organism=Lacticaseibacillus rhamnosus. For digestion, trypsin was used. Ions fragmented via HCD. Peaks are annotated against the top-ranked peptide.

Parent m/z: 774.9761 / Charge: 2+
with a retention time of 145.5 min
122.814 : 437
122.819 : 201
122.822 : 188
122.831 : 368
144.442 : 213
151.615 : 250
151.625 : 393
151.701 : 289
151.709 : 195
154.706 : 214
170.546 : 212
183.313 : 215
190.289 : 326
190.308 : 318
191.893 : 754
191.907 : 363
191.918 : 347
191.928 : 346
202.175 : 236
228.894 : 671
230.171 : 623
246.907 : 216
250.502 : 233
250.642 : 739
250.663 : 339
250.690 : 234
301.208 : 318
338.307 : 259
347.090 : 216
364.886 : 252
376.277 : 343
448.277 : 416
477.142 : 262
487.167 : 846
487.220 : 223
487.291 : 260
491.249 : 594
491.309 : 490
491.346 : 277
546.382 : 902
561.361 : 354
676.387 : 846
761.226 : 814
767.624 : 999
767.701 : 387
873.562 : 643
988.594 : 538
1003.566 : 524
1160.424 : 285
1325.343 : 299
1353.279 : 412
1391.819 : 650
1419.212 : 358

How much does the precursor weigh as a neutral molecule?
1547.938 Da, which is the difference m/z − 1.00728 multiplied by 2.

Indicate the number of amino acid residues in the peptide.
Residues: 10.

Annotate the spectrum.
376.277 y1 +K[TMT6plex] | 546.382 y3 +GL | 873.562 y6 +VLD | 988.594 y7 +N[Deamidated] | 301.208 b1 +[TMT6plex]-A | 448.277 b2 +F | 561.361 b3 +L | 676.387 b4 +N[Deamidated] | 1003.566 b7 +VLD | 230.171 intact tag

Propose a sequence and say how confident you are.
[TMT6plex]-AFLN[Deamidated]VLDGLK[TMT6plex] (prob. 0.99)